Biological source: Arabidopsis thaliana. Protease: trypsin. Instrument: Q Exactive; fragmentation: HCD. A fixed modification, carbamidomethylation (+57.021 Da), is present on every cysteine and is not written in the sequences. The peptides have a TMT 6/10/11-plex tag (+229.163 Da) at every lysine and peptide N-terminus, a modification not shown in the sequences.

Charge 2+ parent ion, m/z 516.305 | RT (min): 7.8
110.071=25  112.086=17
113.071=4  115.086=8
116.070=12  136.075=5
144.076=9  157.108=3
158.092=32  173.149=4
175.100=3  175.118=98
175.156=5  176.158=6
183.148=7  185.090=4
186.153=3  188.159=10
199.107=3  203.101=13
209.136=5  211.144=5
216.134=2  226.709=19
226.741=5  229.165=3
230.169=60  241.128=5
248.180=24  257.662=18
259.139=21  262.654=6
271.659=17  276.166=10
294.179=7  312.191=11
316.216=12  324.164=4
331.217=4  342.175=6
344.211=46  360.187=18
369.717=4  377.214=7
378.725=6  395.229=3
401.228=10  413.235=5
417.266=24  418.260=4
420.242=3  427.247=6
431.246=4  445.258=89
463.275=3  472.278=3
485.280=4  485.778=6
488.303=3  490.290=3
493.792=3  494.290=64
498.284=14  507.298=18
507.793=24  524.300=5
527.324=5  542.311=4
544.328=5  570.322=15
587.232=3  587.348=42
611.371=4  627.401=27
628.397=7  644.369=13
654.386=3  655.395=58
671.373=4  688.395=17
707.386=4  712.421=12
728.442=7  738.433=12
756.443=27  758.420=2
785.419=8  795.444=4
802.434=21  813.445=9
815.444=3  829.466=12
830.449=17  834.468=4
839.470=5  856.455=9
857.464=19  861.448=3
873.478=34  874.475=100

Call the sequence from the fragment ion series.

In neutral form, the 2+ precursor at m/z 516.305 has a mass of 1030.595 Da.

y ladder from the C-terminus, baseline water + proton = 19.018:
y1 175.118: +156.100 = R
y2 276.166: +101.048 = T
y3 377.214: +101.048 = T
y4 490.290: +113.076 = L/I
y5 587.348: +97.058 = P
y6 688.395: +101.047 = T
From the final y ion to the full peptide (MH+): 343.21 = N with the terminal +229.16

The b-ion series, read from the N-terminus, with a start of 1.007 (one proton):
b1 344.211: +343.204 = N with the terminal +229.16
b2 445.258: +101.047 = T
b3 542.311: +97.053 = P
b4 655.395: +113.084 = L/I
b5 756.443: +101.048 = T
Interval from the last b ion to the full peptide (MH+ less H2O): 257.15 = possibly R + T (order not shown)

Peptide matched to the spectrum: NTPITTR, computed mass 1030.597 Da. Caveat: nothing in these steps tells L from I.

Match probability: 0.99
Identified fragments: immonium R-NH3 = 112.086; y1-H2O = 157.108; y1-NH3 = 158.092; y1 = 175.118; int(PI-CO) = 183.148; int(TT-H2O) = 185.090; int(TP) = 199.107; int(TT) = 203.101; int(PI) = 211.144; whole tag = 230.169; y2-NH3 = 259.139; y2 = 276.166; y5²⁺ = 294.179; int(TPI) = 312.191; a1 = 316.216; b1 = 344.211; y3-NH3 = 360.187; y3 = 377.214; int(TPIT) = 413.235; a2 = 417.266; b2-H2O = 427.247; b2 = 445.258; y4-H2O = 472.278; y4 = 490.290; prec-H2O²⁺ = 507.298; prec-NH3²⁺ = 507.793; b3-H2O = 524.300; b3 = 542.311; y5-NH3 = 570.322; y5 = 587.348; a4 = 627.401; a4 13C = 628.397; b4 = 655.395; y6-NH3 = 671.373; y6 = 688.395; a5 = 728.442; b5-H2O = 738.433; b5 = 756.443; b6-H2O = 839.470